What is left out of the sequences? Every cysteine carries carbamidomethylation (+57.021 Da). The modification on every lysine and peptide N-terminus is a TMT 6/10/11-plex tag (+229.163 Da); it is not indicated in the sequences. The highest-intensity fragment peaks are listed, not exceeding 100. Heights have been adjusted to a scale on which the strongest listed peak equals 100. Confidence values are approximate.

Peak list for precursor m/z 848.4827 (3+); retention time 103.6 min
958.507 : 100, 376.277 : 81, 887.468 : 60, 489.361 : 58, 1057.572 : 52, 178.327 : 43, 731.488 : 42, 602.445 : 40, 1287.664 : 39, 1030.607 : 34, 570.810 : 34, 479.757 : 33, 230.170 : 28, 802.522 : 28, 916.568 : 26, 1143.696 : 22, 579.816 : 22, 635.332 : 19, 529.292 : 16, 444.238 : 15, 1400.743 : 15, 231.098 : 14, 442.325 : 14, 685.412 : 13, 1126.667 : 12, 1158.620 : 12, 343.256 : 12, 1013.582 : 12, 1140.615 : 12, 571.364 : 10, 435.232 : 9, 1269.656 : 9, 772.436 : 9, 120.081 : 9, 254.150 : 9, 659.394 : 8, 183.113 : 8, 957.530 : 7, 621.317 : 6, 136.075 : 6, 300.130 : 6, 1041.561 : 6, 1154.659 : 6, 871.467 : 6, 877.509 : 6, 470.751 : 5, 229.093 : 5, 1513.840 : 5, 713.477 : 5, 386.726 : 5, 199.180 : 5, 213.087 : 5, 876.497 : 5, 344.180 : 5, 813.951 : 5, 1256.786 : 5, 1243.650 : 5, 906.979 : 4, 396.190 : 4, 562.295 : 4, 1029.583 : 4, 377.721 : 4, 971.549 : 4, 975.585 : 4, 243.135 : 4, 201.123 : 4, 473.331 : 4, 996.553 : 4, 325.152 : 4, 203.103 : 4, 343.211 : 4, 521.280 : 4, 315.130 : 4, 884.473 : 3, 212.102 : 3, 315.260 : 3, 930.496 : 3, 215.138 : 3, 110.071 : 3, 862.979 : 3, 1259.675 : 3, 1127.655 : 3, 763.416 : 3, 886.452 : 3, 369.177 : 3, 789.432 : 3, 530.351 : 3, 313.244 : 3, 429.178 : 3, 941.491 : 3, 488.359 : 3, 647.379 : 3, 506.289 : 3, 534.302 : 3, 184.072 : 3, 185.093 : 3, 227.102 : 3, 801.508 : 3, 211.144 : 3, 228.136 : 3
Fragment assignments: 376.277 y1 +K; 489.361 y2 +L; 602.445 y3 +L; 731.488 y4 +E; 802.522 y5 +A; 916.568 y6 +N; 1030.607 y7 +N; 1143.696 y8 +L; 1256.786 y9 +I; 343.256 b1 +I; 442.325 b2 +V; 571.364 b3 +E; 685.412 b4 +N; 772.436 b5 +S; 887.468 b6 +D; 958.507 b7 +A; 1057.572 b8 +V; 1158.620 b9 +T; 1287.664 b10 +E; 1400.743 b11 +I; 1513.840 b12 +L; 713.477 y4-H2O; 1013.582 y7-NH3; 1126.667 y8-NH3; 877.509 y14-H2O^2; 941.491 b7-NH3; 1140.615 b9-H2O; 1269.656 b10-H2O; 315.260 a1; 1029.583 a8; 1259.675 a10; 183.113 int VT-H2O; 201.123 int VT; 203.103 int TE-CO; 213.087 int TE-H2O; 215.138 int EI-CO; 228.136 int LN; 229.093 int NN; 231.098 int TE; 243.135 int EI; 300.130 int NNA; 315.130 int NAE; 344.180 int TEI; 230.170 tag ion
Possible peptides:
1. IVENSDAVTEILNNAELLK | 99%
Modifications: only the fixed ones | Chemical formula: C106[13C]8H193N25[15N]2O37 | Calculated monoisotopic mass: 2542.4260 Da | Mass error: +0.1 ppm | Share of listed intensity explained: 68% | Bonds covered: 18 of 18 | Neutral mass: 2542.426 Da | Residues whose order the peaks leave open: none

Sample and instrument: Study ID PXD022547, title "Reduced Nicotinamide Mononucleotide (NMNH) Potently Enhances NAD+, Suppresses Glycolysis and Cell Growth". The material is from Homo sapiens. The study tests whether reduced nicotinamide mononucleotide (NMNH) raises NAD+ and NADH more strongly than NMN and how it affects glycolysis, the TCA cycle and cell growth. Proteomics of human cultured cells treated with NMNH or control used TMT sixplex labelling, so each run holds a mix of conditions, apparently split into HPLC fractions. Conditions of this sample: material: cultured cells. Digestion protease: trypsin. Mass spectrometer: Orbitrap Fusion Lumos. Fragmentation method: HCD.